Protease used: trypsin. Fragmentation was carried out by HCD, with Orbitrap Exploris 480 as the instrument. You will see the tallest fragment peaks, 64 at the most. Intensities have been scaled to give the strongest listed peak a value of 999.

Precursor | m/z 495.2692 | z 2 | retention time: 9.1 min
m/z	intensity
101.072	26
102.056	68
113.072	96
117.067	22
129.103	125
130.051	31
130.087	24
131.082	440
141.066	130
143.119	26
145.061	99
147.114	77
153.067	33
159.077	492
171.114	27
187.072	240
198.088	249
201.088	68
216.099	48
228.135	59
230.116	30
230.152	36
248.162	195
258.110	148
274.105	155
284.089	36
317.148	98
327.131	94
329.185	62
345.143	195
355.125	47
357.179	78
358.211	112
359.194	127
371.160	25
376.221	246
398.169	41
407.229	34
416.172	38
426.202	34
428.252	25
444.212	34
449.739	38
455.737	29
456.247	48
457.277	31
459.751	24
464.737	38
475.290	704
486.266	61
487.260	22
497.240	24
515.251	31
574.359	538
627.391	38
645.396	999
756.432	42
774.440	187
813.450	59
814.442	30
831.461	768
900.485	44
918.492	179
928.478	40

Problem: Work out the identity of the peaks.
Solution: 147.114 y1 | 248.162 y2 | 376.221 y3 | 475.290 y4 | 574.359 y5 | 645.396 y6 | 774.440 y7 | 831.461 y8 | 918.492 y9 | 459.751 y9++ | 159.077 b2 | 216.099 b3 | 345.143 b4 | 515.251 b6 | 129.103 y1-H2O | 130.087 y1-NH3 | 230.152 y2-H2O | 358.211 y3-H2O | 359.194 y3-NH3 | 457.277 y4-H2O | 627.391 y6-H2O | 756.432 y7-H2O | 813.450 y8-H2O | 814.442 y8-NH3 | 407.229 y8-H2O++ | 900.485 y9-H2O | 141.066 b2-H2O | 198.088 b3-H2O | 327.131 b4-H2O | 398.169 b5-H2O | 497.240 b6-H2O | 131.082 a2 | 317.148 a4 | 486.266 precursor-H2O++ | 117.067 SG-CO internal | 143.119 AV-CO internal | 145.061 SG internal | 171.114 AV internal | 187.072 GE internal | 201.088 EA internal | 228.135 VQ internal | 230.116 QT internal | 258.110 GEA internal | 274.105 SGE internal | 329.185 VQT internal | 357.179 GEAV internal | 428.252 VVQT internal | 101.072 immonium Q | 102.056 immonium E

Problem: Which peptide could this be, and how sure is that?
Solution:
- ASGEAVVQTK (99%)

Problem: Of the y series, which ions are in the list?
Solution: y1, y2, y3, y4, y5, y6, y7, y8 and y9.

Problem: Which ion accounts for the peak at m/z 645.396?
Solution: The peak at m/z 645.396 comes from y6, that is, the last 6 residues (AVVQTK), charge 1+.

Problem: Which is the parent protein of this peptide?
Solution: Methyl-accepting chemotaxis protein (C3Y92_00935, A0A4P6HT95, Solidesulfovibrio carbinolicus), residues 306 to 315.